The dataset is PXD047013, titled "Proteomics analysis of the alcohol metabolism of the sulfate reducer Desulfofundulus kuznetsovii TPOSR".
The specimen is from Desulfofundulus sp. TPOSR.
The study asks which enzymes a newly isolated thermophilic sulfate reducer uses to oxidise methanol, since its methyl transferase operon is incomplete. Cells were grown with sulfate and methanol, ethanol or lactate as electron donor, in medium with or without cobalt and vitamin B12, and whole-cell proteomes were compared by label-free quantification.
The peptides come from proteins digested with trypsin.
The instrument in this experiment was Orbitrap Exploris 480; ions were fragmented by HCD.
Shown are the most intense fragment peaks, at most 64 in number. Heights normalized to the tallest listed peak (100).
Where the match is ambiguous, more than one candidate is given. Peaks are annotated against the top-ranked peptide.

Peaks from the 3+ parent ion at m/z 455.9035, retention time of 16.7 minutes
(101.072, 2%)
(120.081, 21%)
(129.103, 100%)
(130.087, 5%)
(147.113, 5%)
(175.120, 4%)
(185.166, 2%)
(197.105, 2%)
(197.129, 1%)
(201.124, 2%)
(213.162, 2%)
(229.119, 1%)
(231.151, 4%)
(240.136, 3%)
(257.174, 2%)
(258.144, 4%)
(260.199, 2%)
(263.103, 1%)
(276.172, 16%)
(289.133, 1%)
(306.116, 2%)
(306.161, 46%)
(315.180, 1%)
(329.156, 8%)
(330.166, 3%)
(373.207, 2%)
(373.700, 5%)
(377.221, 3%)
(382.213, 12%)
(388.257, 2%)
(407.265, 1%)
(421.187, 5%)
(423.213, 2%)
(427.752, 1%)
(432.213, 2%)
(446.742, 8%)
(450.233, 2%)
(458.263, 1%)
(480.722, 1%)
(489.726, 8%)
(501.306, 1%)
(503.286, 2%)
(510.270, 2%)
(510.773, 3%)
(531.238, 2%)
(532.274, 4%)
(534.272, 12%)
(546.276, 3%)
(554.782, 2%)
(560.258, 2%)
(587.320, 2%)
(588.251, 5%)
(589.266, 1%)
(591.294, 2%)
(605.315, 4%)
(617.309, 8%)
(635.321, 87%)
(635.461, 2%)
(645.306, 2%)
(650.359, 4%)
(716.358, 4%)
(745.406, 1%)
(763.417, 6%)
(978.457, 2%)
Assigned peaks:
147.113: y1
388.257: y3
503.286: y4
650.359: y5
329.156: b3
531.238: b4
588.251: b5
716.358: b6
432.213: b7 2+
978.457: b8
489.726: b8 2+
546.276: b9 2+
129.103: y1-H2O
130.087: y1-NH3
258.144: y2-NH3
510.270: y8-H2O 2+
510.773: y8-NH3 2+
197.105: b2-NH3
423.213: b7-H2O 2+
480.722: b8-H2O 2+
560.258: a5
450.233: parent-NH3 3+
101.072: imm Q
120.081: imm F
Suggested sequence: GRDW[Oxidation]GKFDIQK
Estimated probability: 90%
Elemental formula: C61H92N18O18
Monoisotopic mass: 1364.6837 Da
Precursor error: +3.6 ppm
Explained intensity: 42%
Bond coverage: 8 of 10
From protein: Dissimilatory-type sulfite reductase subunit alpha (dsrA, A0A6N7IRH1)
Neutral mass: 1364.689 Da